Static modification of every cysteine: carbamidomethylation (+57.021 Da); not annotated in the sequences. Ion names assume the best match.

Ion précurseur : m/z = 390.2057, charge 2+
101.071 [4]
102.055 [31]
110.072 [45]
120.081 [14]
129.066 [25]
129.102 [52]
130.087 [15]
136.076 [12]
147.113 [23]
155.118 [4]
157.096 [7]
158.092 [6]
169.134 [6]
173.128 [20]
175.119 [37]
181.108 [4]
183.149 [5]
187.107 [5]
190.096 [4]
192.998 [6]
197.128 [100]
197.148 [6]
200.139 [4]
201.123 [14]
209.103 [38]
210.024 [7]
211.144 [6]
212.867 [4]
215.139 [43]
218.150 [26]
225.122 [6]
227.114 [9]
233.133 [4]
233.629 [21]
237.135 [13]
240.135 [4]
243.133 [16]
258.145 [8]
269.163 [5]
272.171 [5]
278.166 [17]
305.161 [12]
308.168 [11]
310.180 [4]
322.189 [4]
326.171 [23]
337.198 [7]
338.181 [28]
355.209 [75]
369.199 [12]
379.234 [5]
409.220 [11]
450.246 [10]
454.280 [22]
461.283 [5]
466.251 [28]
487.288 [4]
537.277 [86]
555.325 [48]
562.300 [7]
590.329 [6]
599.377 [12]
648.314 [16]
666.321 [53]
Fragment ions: 175.12 [y1 +R]; 322.19 [y2 +F]; 450.25 [y4 +GA]; 537.28 [y5 +S]; 666.32 [y6 +E]; 243.13 [b2 +IE]; 158.09 [y1-NH3]; 305.16 [y2-NH3]; 648.31 [y6-H2O]; 225.12 [b2-H2O]; 215.14 [a2]; 102.06 [E immonium]; 120.08 [F immonium]
Top candidate: IESGAFR
Estimated probability: 0.75
Other contenders: LESGAFR [0.20]
Leucine and isoleucine cannot be told apart here.
Neutral mass: 778.397 Da

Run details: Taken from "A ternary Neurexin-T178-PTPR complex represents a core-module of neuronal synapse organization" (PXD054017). Species in the dataset: Mus musculus and Rattus norvegicus. Proteins were digested with trypsin.